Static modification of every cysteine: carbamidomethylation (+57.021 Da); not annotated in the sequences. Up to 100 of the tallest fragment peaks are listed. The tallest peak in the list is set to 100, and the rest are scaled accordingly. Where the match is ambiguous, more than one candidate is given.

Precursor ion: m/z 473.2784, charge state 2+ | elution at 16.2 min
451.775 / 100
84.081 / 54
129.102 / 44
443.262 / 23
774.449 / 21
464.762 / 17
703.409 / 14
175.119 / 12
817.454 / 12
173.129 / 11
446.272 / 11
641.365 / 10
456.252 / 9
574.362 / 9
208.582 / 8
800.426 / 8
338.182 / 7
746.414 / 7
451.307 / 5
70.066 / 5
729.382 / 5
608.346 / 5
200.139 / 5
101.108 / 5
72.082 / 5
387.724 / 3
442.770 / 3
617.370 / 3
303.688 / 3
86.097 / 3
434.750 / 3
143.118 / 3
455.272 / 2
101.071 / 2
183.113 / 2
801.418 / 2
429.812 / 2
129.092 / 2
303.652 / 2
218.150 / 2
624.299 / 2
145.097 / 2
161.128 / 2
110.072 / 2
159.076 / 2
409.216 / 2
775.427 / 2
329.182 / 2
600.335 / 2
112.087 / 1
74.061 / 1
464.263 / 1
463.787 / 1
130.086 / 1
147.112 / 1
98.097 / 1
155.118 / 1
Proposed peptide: KAEK[+43.0058]GTIR (0.90)
Modified residues: carbamylation on K4 | Elemental formula: C39H72N14O13 | Intensity explained: 31% | Observed mass: 944.542 Da | Residues whose order the peaks leave open: G5-I7
Peak assignments: imm(K-NH3) 84.081, prec-NH3++ 464.762, y1 175.119, y7 817.454, y4 446.272, y7-NH3 800.426, y6 746.414, y6-NH3 729.382, b2 200.139, a1 101.108, y5 617.370, imm(L/I) 86.097, b2-NH3 183.113, b3 329.182, imm(R-NH3) 112.087, imm(T) 74.061

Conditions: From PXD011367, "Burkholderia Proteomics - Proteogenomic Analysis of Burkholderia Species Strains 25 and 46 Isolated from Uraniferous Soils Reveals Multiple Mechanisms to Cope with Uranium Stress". Species of origin: Burkholderia sp. H5.7(2011). Conditions of this sample: strain: SRS-46; genome: SAMN08567954; material: cells; treatment: untreated (no uranium); dose: 0 µM uranium; time: 1 day; medium: 4 M medium with 0.04% yeast extract. Digested with trypsin. The spectra were recorded on Q Exactive.